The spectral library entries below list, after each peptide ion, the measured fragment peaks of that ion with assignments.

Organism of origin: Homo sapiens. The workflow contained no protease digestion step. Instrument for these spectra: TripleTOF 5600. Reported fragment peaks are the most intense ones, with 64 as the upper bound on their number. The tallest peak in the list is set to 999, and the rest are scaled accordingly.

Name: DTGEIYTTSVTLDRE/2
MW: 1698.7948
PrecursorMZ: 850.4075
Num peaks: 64
187.076 127
199.068 260 b2-H2O
256.101 138
300.163 146
304.163 147 y2
304.168 249
375.156 227
385.147 151
403.141 254
403.146 331 b4
403.152 356
419.202 123
516.230 212 b5
516.246 139
532.288 133
633.298 220
633.311 247
633.318 266 y5
732.378 246 y6
749.326 142
805.261 232
819.401 201
819.421 325 y7
819.437 145
887.438 130
887.450 163
920.461 476 y8
920.477 415
920.486 178
920.499 327
950.421 139 b9-H2O
995.401 211
1021.481 183
1021.493 370
1021.502 337
1021.511 460 y9
1021.529 859
1021.548 244
1021.557 337
1021.571 183
1031.470 121
1136.527 124
1166.555 188 y10-H2O
1184.528 515
1184.554 933
1184.568 999
1184.582 707 y10
1184.590 613
1184.599 676
1184.611 801
1184.626 575
1207.552 190
1297.606 165
1297.640 197
1297.654 366
1297.671 366 y11
1297.687 298
1297.710 327
1297.725 165
1463.706 127
1698.806 138
1698.818 138
1698.840 138
2593.161 129
Posterior probability: 99%